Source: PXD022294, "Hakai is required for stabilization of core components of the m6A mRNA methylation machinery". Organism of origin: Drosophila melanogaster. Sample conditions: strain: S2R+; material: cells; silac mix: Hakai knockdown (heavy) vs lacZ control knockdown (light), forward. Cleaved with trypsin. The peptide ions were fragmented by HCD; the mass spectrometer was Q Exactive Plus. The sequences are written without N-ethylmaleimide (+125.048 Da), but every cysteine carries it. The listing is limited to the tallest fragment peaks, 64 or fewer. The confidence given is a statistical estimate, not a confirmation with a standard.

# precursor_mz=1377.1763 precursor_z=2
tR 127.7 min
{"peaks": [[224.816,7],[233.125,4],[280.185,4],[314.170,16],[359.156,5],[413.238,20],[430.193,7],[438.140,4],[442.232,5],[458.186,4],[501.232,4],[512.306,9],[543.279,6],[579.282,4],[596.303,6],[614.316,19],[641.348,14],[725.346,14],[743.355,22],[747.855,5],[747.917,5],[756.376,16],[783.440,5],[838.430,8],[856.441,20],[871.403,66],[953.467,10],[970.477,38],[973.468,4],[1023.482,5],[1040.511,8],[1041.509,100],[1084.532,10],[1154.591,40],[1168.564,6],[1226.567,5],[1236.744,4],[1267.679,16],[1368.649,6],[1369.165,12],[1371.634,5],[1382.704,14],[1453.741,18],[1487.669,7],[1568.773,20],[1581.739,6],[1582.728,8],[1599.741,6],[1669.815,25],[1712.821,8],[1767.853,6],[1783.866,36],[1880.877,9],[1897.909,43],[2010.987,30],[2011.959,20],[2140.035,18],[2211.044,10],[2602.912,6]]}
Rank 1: LATEQAELNNTDADIIAVDDEVVER[+10.0083]
Match probability: 99%
Close rivals: -
Calculated monoisotopic mass: 2752.3278 Da
Matched intensity: 85%
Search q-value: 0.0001
From protein: Apoptosis inhibitor 5 homolog (cass, Q9V431)
Protein positions: 218-242
Organism: Drosophila melanogaster
Order taken from the database: L1-Q5, E24-R25
Peaks accounted for: 314.170 -> y2 | 413.238 -> y3 | 512.306 -> y4 | 641.348 -> y5 | 756.376 -> y6 | 871.403 -> y7 | 1041.509 -> y9 | 1154.591 -> y10 | 1267.679 -> y11 | 1382.704 -> y12 | 1453.741 -> y13 | 1568.773 -> y14 | 1669.815 -> y15 | 1897.909 -> y17 | 2010.987 -> y18 | 2140.035 -> y19 | 2211.044 -> y20 | 543.279 -> b5 | 614.316 -> b6 | 743.355 -> b7 | 856.441 -> b8 | 970.477 -> b9 | 1084.532 -> b10 | 1371.634 -> b13 | 1599.741 -> b15 | 1712.821 -> b16 | 1783.866 -> b17 | 1880.877 -> y17-NH3 | 596.303 -> b6-H2O | 725.346 -> b7-H2O | 838.430 -> b8-H2O | 953.467 -> b9-NH3 | 1581.739 -> b15-H2O | 1582.728 -> b15-NH3 | 1368.649 -> prec-NH3(2+) | 359.156 -> int TEQ | 430.193 -> int ATEQ | 442.232 -> int QAEL | 458.186 -> int EQAE